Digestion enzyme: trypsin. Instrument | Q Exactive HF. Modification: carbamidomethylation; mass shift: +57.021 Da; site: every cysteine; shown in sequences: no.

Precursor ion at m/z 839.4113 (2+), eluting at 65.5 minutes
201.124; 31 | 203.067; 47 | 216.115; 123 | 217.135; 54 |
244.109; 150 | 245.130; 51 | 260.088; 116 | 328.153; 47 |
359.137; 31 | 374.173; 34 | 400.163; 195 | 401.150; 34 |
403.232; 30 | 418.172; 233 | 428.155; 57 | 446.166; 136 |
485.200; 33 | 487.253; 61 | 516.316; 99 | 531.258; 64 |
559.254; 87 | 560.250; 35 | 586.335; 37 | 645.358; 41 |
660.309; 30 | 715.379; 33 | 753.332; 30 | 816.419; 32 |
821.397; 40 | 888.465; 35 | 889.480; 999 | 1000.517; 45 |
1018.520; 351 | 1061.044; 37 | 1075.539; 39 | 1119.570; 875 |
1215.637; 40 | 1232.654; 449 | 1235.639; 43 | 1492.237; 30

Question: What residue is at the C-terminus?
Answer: Arginine, i.e. R.

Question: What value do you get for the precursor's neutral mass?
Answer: The calculation (m/z − 1.00728) × 2 returns 1676.808 Da.

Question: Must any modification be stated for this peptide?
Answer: Negative.

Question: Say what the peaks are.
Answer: {"y3 +VER": 403.232, "y4 +L": 516.316, "y5 +E": 645.358, "y7 +PF": 889.480, "y8 +E": 1018.520, "y9 +T": 1119.570, "y10 +L": 1232.654, "b2 +SD": 203.067, "b3 +G": 260.088, "b4 +W": 446.166, "b5 +L": 559.254, "y8-H2O": 1000.517, "y10-NH3": 1215.637, "b4-H2O": 428.155, "a4": 418.172, "a5": 531.258, "internal GW-CO": 216.115, "internal PF-CO": 217.135, "internal GW": 244.109, "internal PF": 245.130, "internal TEP": 328.153, "internal DGW": 359.137, "internal EPF": 374.173, "internal PFEL": 487.253}

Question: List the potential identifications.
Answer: SDGWLTEPFELVER [confident]

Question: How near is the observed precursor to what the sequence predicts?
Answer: The m/z calculates to 839.4096, so the error is +2.1 ppm.

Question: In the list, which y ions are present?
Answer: y3, y4, y5, y7, y8, y9 and y10.

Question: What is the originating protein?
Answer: Cytosolic non-specific dipeptidase (LOC113522953, A0ABM3MRE5), residues 155 to 168.